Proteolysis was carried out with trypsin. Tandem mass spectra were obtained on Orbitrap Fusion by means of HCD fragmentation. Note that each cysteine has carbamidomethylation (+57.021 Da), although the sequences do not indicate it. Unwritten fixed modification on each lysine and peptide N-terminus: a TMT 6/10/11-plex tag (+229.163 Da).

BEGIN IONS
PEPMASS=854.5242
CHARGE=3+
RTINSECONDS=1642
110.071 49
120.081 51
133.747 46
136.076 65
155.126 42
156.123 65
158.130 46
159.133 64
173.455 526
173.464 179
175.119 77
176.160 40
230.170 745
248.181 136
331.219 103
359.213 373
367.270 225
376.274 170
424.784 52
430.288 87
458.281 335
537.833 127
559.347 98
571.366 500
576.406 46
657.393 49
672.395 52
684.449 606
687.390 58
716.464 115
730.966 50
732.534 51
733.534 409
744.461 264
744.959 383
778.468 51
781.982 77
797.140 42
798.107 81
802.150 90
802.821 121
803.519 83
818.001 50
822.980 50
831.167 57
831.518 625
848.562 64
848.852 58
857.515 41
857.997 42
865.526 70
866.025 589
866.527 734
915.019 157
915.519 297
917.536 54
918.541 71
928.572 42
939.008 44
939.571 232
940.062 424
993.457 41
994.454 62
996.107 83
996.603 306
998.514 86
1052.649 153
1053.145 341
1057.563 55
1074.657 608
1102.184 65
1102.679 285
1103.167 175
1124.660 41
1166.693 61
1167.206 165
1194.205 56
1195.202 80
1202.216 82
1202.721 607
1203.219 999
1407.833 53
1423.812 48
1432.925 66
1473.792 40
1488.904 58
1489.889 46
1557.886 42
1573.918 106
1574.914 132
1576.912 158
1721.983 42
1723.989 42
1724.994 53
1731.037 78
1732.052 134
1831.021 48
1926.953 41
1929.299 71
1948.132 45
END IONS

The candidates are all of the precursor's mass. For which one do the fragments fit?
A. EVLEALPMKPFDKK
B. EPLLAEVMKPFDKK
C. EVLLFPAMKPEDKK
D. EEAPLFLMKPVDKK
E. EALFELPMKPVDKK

The answer is C.

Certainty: very strong, 99%
What each peak is:
230.170  intact tag
866.527  y9++ M+1
831.518  b5+
1074.657  y5+
684.449  b4+
866.025  y9++
571.366  b3+
733.534  y2+
744.959  b9++ M+1
359.213  b1+
1053.145  y12++ M+1
458.281  b2+
915.519  b12++ M+1
744.461  b9++
367.270  y2++
376.274  y1+
915.019  b12++
1052.649  y12++
1732.052  y9+ M+1
537.833  y5++
716.464  y6++
331.219  a1+
430.288  a2+
803.519  a5+
996.107  y11++
1731.037  y9+
781.982  y7++
1102.184  y13++
848.562  y3+
848.852  p-NH3+++
424.784  y3++
120.081  immonium F
657.393  int PAMK
928.572  b6+